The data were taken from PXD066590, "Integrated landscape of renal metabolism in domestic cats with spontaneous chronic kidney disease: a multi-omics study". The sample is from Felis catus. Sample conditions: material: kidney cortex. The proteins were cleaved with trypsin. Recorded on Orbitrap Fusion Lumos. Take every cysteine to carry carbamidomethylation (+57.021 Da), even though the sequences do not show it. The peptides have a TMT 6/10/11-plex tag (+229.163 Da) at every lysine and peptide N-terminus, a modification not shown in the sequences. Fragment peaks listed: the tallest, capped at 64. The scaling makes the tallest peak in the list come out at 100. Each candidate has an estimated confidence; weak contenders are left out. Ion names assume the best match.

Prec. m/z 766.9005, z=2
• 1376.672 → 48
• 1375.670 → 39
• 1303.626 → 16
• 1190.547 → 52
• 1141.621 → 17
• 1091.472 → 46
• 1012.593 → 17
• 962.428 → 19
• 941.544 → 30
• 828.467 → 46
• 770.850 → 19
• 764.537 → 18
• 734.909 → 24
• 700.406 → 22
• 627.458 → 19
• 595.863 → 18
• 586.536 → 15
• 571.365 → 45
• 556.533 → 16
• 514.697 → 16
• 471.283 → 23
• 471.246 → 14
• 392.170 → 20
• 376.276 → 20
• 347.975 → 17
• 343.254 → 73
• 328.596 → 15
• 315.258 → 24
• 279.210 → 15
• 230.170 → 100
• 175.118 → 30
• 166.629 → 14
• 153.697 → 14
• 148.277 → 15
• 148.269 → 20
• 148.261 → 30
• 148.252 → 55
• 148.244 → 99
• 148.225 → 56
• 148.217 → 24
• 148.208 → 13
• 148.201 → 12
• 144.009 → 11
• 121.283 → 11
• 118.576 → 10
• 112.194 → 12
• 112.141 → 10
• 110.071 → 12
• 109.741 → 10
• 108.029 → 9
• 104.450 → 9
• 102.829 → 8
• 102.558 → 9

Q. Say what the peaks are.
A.
whole tag 230.17
b1 343.25
y10 1190.55
y9 1091.47
b5 828.47
b3 571.37
b6 941.54
y1 175.12
a1 315.26
b4 700.41
y3 392.17
y8 962.43
b7 1012.59
b8 1141.62

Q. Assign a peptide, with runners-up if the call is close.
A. LVEEQLAECGR, probability 0.99

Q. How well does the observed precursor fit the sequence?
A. Calc. m/z 766.9006, error -0.2 ppm.

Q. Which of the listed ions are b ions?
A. b1, b3, b4, b5, b6, b7 and b8.

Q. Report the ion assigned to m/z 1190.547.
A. Assignment for m/z 1190.547: y10, i.e. the last 10 residues (VEEQLAECGR), charge 1+.

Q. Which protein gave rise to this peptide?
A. Plasmalemma vesicle associated protein (PLVAP, A0ABI8A7S7), residues 191 to 201.